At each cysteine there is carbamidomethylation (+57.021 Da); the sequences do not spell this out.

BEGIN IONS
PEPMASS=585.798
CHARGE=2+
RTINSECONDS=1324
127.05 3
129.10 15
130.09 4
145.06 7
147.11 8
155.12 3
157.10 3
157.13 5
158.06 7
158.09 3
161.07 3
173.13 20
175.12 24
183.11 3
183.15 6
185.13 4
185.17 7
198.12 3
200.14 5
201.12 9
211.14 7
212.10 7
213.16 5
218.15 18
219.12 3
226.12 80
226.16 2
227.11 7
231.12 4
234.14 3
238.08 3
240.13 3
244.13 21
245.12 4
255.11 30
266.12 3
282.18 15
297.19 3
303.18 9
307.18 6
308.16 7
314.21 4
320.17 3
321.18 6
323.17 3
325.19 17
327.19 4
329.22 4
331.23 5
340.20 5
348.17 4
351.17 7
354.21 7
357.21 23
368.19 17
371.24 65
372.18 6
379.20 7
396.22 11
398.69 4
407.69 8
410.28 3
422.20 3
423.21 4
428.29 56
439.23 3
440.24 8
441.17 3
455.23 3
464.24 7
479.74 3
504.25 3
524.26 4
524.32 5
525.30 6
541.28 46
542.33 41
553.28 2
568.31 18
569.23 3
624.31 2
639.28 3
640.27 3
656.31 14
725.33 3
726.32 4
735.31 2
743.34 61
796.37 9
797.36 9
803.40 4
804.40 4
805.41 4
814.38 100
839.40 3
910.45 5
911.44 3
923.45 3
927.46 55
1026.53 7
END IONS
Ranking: {"(+43.01)-TVLASDTHQR": "very high"}
Mods: carbamylation on the N-terminus
Chemical formula: C47H79N17O18
Monoisotopic mass: 1169.5789 Da
Bond coverage: 9 of 9
Source protein: WD repeat-containing protein 26 (WDR26, Q9H7D7)
Protein's organism: Homo sapiens
Residues whose order the peaks leave open: none
Explained peaks: b1 = 145.06; internal LA-CO = 157.13; y1-NH3 = 158.09; y1 = 175.12; internal LA = 185.13; internal VL-CO = 185.17; internal VL = 213.16; b2-H2O = 226.12; b2 = 244.13; internal HQ = 266.12; y2 = 303.18; a3 = 329.22; b3 = 357.21; y6++ = 372.18; y7-H2O++ = 398.69; y7++ = 407.69; y3-NH3 = 423.21; y3 = 440.24; internal SDTH = 441.17; y8-H2O++ = 455.23; y8++ = 464.24; y4-NH3 = 524.26; y4 = 541.28; y5-NH3 = 639.28; y5 = 656.31; y6-H2O = 725.33; y6-NH3 = 726.32; y6 = 743.34; y7-H2O = 796.37; y7-NH3 = 797.36; y7 = 814.38; y8-NH3 = 910.45; y8 = 927.46; y9 = 1026.53

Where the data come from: This one is from Homo sapiens. Recorded for this sample: clinical group: histologically normal; time: adult; material: CD4+ T cells; extract: basic reversed-phase peptide fractionation; method: basic reversed-phase fractionation, LTQ Orbitrap Elite; fraction: 24. Peptides were generated by digestion with trypsin. Fragmentation type: HCD.